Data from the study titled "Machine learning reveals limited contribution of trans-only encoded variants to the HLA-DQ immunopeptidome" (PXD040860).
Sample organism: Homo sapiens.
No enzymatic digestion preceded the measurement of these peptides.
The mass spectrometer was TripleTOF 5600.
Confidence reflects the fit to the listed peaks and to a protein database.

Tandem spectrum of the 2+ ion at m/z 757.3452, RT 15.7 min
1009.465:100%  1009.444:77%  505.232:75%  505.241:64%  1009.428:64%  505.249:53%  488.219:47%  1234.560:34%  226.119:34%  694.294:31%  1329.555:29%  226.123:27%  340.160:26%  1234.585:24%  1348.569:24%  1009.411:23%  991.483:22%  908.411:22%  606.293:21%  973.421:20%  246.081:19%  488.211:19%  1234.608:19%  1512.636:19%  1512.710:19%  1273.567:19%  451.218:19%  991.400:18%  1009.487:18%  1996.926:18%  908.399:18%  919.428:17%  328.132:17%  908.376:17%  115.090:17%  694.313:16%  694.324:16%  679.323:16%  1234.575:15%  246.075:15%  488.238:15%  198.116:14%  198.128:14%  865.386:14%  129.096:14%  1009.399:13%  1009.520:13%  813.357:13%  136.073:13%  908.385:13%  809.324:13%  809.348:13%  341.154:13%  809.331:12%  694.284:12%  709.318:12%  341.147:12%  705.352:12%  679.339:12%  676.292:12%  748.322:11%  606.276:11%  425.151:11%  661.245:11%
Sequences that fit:
* KDYTGEDVTPQNF - 99%
Chemical formula: C66H96N16O25; Calculated mass: 1512.6733 Da; Precursor error: +1.7 ppm; Intensity explained: 32%; Bonds covered: 6 of 12; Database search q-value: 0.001; Measured neutral mass: 1512.676 Da
Peak annotations:
1009.465:100%(?)  1009.444:77%(b9)  505.232:75%(b9++)  505.241:64%(y4)  1009.428:64%(?)  505.249:53%(?)  488.219:47%(?)  1234.560:34%(b11)  226.119:34%(b2-H2O)  694.294:31%(?)  1329.555:29%(?)  226.123:27%(?)  340.160:26%(int(PQN))  1234.585:24%(?)  1348.569:24%(b12)  1009.411:23%(?)  991.483:22%(?)  908.411:22%(?)  606.293:21%(y5)  973.421:20%(?)  246.081:19%(?)  488.211:19%(y4-NH3)  1234.608:19%(?)  1512.636:19%(?)  1512.710:19%(?)  1273.567:19%(?)  451.218:19%(?)  991.400:18%(?)  1009.487:18%(?)  1996.926:18%(?)  908.399:18%(b8)  919.428:17%(?)  328.132:17%(?)  908.376:17%(?)  115.090:17%(?)  694.313:16%(b6)  694.324:16%(?)  679.323:16%(?)  1234.575:15%(?)  246.075:15%(?)  488.238:15%(?)  198.116:14%(?)  198.128:14%(?)  865.386:14%(?)  129.096:14%(?)  1009.399:13%(?)  1009.520:13%(?)  813.357:13%(?)  136.073:13%(immonium Y)  908.385:13%(?)  809.324:13%(?)  809.348:13%(?)  341.154:13%(?)  809.331:12%(b7)  694.284:12%(?)  709.318:12%(?)  341.147:12%(?)  705.352:12%(y6)  679.339:12%(?)  676.292:12%(b6-H2O)  748.322:11%(parent-H2O++)  606.276:11%(?)  425.151:11%(?)  661.245:11%(?)